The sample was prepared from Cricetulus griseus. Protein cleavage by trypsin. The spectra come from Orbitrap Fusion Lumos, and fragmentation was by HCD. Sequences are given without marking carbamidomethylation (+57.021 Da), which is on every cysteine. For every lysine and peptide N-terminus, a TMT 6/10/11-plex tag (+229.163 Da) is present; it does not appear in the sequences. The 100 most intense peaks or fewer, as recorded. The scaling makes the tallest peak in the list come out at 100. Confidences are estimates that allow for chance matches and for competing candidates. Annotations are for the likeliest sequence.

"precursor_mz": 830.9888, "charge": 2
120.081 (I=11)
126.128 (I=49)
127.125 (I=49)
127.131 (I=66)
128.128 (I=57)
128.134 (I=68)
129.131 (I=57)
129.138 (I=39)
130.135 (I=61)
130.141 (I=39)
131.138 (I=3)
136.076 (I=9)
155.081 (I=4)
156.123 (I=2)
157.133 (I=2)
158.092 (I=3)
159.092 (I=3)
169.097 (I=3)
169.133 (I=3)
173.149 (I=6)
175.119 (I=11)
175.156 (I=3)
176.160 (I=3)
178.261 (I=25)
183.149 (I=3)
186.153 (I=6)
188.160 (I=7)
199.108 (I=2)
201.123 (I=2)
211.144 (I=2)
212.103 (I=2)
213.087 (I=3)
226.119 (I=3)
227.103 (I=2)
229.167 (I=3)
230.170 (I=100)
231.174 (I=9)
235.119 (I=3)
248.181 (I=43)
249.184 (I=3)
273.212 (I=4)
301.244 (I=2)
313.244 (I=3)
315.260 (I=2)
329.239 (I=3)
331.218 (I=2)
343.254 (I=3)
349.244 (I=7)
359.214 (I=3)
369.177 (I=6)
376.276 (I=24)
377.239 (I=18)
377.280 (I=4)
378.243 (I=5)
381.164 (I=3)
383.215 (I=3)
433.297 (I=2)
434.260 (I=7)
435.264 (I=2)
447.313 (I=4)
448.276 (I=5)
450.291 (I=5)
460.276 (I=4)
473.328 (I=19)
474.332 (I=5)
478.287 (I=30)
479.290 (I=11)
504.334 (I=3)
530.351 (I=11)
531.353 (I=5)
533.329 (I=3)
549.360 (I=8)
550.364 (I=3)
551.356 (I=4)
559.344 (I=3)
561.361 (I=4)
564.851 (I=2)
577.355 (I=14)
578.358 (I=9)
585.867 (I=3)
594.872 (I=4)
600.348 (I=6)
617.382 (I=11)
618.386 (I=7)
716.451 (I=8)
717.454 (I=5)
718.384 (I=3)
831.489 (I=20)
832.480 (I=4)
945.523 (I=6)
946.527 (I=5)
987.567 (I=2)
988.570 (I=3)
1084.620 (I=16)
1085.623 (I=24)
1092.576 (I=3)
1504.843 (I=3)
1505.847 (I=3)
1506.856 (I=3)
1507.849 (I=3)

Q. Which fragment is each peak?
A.
imm. F: 120.08
tag reporter: 126.13
tag reporter: 127.13
tag reporter: 127.13
tag reporter: 128.13
tag reporter: 128.13
tag reporter: 129.13
tag reporter: 129.14
tag reporter: 130.14
tag reporter: 130.14
tag reporter: 131.14
intact tag: 230.17
intact tag M+1: 231.17
a1: 349.24
internal PGVD: 369.18
y1: 376.28
b1: 377.24
y1 M+1: 377.28
b1 M+1: 378.24
a2: 450.29
b2-H2O: 460.28
y2: 473.33
y2 M+1: 474.33
b2: 478.29
b2 M+1: 479.29
y3: 530.35
y3 M+1: 531.35
a3: 549.36
a3 M+1: 550.36
b3-H2O: 559.34
b3: 577.36
b3 M+1: 578.36
y4: 617.38
y4 M+1: 618.39
y5: 716.45
y5 M+1: 717.45
b7: 945.52
b7 M+1: 946.53
y8: 987.57
y8 M+1: 988.57
y9: 1084.62

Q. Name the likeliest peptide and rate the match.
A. FTVPGVDVSGPK
Reliability: very high, 99%
Alternative assignments: none found

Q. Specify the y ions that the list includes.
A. y1, y2, y3, y4, y5, y8 and y9.

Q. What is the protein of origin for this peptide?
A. Neuroblast differentiation-associated protein AHNAK isoform X20 (Ahnak, A0A9J7GVT0), residues 4823 to 4834; number of other genes with the same peptide: 1.